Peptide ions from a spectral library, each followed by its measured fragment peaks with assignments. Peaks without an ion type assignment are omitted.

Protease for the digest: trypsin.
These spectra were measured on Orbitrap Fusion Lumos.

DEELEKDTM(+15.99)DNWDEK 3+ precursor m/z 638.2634
    102.0547:15 immonium E
    129.1019:40 y1-H2O
    130.0863:9 y1-NH3
    147.1124:16 y1
    159.0904:8 immonium W
    215.1389:14 internal EL-CO
    217.0813:100 a2
    243.1332:10 internal EL
    245.0763:55 b2
    258.1441:30 y2-H2O
    276.1542:32 y2
    374.1169:18 b3
    391.1801:17 y3
    577.2590:14 y4
    649.2751:10 y10++
    691.3030:17 y5
    806.3272:16 y6
    889.3669:7 y7-CH4SO
    990.4102:10 y8-CH4SO
    1054.4099:13 y8
    1105.4448:9 y9-CH4SO
    1151.4163:7 y9-H2O
    1169.4447:11 y9
    1408.5688:13 y11-H2O
    1426.5704:16 y11
    1539.6501:19 y12
    1604.7064:11 y13-CH4SO
    1650.6877:15 y13-H2O
    1668.6945:15 y13
How sure: very high

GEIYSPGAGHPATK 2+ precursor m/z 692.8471
    129.1020:19 y1-H2O
    136.0755:11 immonium Y
    147.1125:7 y1
    159.0763:5 a2
    187.0712:19 b2
    248.1599:5 y2
    249.1588:8 internal IY-CO
    251.1030:6 internal YS
    272.1592:4 a3
    277.1534:4 internal IY
    300.1547:24 b3
    363.1795:8 internal AGHP
    416.2497:32 y4
    420.1987:21 internal PGAGH
    610.3277:8 y6
    681.3676:4 y7
    738.3865:14 y8
    817.4357:6 y9-H2O
    835.4416:100 y9
    922.4717:35 y10
    1067.5287:4 y11-H2O
    1085.5363:20 y11
How sure: very high

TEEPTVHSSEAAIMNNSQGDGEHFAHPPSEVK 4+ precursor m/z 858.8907
    104.0528:6 immonium M
    110.0714:7 immonium H
    203.1024:27 a2
    231.0971:31 b2
    246.1808:5 y2
    360.1373:9 b3
    411.1875:10 internal PPSE
    510.2559:10 internal PPSEV
    559.3090:9 y5
    638.3516:7 y6-H2O
    656.3606:100 y6
    793.4148:8 y7
    864.4458:9 y8
    880.4106:17 y25+++
    1011.5292:10 y9
    1032.4532:8 y19-NH3++
    1097.4771:14 b10
    1168.5059:23 b11
    1221.5355:16 b12-H2O
    1239.5446:59 b12
    1334.6400:22 y12
    1352.6320:15 b13
    1506.6986:20 y14
    1617.7408:20 y15-NH3
    1721.7916:22 y16
    1818.7919:10 y17-NH3
    1835.8273:17 y17
    1932.8468:9 y18-NH3
    1949.8700:32 y18
    2080.9119:14 y19
    3055.3674:5 y29-H2O
How sure: very high

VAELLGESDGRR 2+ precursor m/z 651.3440
    143.1178:2 a2
    171.1126:4 b2
    175.1187:4 y1
    300.1548:7 b3
    314.1706:1 internal AEL
    388.2408:4 y3
    413.2390:3 b4
    501.7689:3 y9++
    601.8081:2 y11++
    758.3532:2 y7-H2O
    759.3395:5 y7-NH3
    776.3641:2 y7
    871.4424:1 y8-H2O
    872.4225:3 y8-NH3
    889.4504:1 y8
    985.5071:1 y9-NH3
    1131.5752:3 y10
    1301.6783:100 p
How sure: very high